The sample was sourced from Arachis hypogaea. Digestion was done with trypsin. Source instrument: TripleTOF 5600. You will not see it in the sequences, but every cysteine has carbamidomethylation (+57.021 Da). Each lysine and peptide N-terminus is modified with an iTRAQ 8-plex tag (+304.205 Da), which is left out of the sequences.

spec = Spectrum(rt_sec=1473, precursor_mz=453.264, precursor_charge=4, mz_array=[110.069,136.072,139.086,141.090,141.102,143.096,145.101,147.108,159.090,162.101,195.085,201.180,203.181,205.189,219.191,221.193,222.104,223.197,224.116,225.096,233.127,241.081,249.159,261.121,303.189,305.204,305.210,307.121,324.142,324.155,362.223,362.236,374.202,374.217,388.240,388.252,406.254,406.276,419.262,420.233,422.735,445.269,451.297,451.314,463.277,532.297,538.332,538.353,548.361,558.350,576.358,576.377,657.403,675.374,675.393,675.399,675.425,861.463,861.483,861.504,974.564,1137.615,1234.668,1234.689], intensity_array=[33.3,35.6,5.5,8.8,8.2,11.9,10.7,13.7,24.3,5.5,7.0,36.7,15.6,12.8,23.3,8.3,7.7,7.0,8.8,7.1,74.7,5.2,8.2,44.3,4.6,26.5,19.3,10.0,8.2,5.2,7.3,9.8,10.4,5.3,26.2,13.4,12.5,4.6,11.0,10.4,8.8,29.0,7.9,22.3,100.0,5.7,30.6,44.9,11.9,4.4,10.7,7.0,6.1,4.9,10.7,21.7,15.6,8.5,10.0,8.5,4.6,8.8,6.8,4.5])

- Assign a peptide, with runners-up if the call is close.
  TGLPYIWHSK (near certain, 99%)

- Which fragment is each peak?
  463.277 -> b(2) | 538.353 -> y(2) | 136.072 -> immonium Y | 110.069 -> immonium H | 445.269 -> b(2)-H2O | 159.090 -> immonium W | 451.314 -> y(1) | 675.399 -> y(3) | 305.210 -> tag ion | 406.254 -> b(1) | 548.361 -> a(3) | 576.358 -> b(3) | 374.202 -> int. LPY | 861.483 -> y(4) | 422.735 -> y(4)-NH3^2 | 1137.615 -> y(6) | 657.403 -> y(3)-H2O | 974.564 -> y(5) | 1234.689 -> y(7) | 558.350 -> b(3)-H2O